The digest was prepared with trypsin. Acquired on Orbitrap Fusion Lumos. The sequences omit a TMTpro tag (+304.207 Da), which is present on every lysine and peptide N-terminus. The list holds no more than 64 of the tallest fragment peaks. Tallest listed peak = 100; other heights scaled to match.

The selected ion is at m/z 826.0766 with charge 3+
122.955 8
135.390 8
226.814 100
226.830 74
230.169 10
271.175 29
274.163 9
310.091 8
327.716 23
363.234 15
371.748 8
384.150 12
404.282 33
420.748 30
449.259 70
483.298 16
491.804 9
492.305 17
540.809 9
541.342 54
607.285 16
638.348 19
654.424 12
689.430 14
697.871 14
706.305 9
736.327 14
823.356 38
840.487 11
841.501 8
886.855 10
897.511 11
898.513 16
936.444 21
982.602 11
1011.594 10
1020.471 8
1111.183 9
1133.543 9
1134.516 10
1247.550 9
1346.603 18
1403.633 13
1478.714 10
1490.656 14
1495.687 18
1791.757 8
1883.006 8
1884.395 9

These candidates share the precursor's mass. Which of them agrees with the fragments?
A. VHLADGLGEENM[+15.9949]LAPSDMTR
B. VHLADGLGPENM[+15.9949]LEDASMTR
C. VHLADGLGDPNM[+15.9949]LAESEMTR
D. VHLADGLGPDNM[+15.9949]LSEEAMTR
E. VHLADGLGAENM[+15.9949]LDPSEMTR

D. Matched ions (b and y): 11 for A, 10 for B, 12 for C, 14 for D and 10 for E.

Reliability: 0.99
Fragment matches: b2²⁺ at 271.175 | b3²⁺ at 327.716 | b4²⁺ at 363.234 | int GPDN at 384.150 | b1 at 404.282 | b5²⁺ at 420.748 | b6²⁺ at 449.259 | b2 at 541.342 | y5 at 607.285 | b3 at 654.424 | y6 at 736.327 | y7 at 823.356 | b5 at 840.487 | b6 at 897.511 | y8 at 936.444